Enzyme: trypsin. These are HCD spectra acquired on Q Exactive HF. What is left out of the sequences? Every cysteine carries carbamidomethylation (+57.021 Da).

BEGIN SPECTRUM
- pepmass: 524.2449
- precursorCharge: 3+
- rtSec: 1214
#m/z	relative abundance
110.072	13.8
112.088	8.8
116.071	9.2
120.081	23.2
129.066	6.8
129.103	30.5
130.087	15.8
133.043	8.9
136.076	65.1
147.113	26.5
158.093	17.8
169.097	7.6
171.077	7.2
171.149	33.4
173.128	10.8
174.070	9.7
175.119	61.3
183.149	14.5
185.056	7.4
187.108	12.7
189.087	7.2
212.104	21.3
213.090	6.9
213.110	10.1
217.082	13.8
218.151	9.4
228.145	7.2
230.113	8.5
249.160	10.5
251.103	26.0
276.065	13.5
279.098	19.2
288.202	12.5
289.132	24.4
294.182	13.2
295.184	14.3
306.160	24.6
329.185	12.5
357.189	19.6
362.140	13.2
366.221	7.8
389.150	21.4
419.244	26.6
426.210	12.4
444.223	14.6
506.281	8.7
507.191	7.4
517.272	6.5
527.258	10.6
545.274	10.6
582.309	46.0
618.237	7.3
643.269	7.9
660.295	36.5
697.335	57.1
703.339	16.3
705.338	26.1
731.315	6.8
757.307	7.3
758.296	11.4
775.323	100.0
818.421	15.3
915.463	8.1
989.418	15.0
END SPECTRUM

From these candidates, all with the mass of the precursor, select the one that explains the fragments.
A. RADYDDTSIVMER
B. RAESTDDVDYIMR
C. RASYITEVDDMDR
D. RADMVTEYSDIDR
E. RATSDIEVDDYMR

Answer B: RAESTDDVDYIMR.

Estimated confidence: 99%
Fragment ions:
R-NH3 immonium 112.088
Y immonium 136.076
y1-NH3 158.093
internal-ST-H2O 171.077
y1 175.119
internal-ST 189.087
internal-ES 217.082
b2 228.145
internal-DY-CO 251.103
internal-DY 279.098
y2-NH3 289.132
y2 306.160
b3 357.189
y3 419.244
b4-H2O 426.210
b4 444.223
a5 517.272
b5-H2O 527.258
b5 545.274
y4 582.309
b6-NH3 643.269
b6 660.295
y5 697.335
b7-H2O 757.307
b7-NH3 758.296
b7 775.323
b9 989.418